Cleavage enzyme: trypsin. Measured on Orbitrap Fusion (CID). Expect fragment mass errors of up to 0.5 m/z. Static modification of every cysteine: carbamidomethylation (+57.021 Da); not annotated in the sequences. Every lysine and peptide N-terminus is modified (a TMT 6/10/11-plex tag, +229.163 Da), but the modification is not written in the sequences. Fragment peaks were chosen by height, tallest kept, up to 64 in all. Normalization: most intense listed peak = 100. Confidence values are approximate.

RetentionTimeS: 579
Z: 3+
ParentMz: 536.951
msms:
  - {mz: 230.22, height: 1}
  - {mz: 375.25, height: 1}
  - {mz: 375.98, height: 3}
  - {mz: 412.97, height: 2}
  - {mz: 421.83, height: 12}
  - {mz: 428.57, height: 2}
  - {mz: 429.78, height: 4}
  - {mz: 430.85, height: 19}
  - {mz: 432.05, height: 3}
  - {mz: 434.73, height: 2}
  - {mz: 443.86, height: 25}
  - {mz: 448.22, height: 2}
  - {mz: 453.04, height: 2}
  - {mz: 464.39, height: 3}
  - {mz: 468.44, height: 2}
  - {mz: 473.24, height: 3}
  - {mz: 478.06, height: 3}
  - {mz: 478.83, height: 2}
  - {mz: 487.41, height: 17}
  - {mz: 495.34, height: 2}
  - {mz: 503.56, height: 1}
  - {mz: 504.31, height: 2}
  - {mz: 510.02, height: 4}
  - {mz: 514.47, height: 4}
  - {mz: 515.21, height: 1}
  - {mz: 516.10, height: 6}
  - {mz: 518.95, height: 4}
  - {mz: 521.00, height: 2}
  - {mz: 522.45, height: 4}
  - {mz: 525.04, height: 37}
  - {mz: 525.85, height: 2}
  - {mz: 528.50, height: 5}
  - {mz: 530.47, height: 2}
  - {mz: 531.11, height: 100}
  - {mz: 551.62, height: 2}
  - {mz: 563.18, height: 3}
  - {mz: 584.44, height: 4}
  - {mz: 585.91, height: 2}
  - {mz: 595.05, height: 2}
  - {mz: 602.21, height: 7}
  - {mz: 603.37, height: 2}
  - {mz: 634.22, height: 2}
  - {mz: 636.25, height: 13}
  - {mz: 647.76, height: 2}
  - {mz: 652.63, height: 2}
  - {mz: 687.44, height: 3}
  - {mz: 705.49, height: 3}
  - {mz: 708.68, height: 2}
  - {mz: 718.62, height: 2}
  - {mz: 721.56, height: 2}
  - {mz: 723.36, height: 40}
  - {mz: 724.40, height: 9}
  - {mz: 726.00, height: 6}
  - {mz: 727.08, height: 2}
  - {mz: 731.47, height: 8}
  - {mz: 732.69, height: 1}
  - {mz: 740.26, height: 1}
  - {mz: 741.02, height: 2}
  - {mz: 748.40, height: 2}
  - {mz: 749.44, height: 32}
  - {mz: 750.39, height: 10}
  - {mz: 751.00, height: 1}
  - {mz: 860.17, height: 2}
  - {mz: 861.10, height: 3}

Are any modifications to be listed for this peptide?
None to report.

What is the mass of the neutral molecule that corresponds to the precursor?
Take the m/z, subtract 1.00728, multiply what remains by 3, and you get 1607.831 Da.

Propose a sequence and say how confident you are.
LASTFHSTSCLR
ID confidence: high
Other candidates: nothing close

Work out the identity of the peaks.
y5 = 636.25; y6 +S = 723.36; y7^2+ +H = 430.85; b4 = 602.21; b5 +F = 749.44; b6^2+ +H = 443.86; b7^2+ +S = 487.41; y7-H2O^2+ = 421.83; b5-H2O = 731.47; a3 = 473.24; precursor-H2O^3+ = 531.11; b4 isotope = 603.37; y6 isotope = 724.40; b5 isotope = 750.39

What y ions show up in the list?
y5, y6 and y7.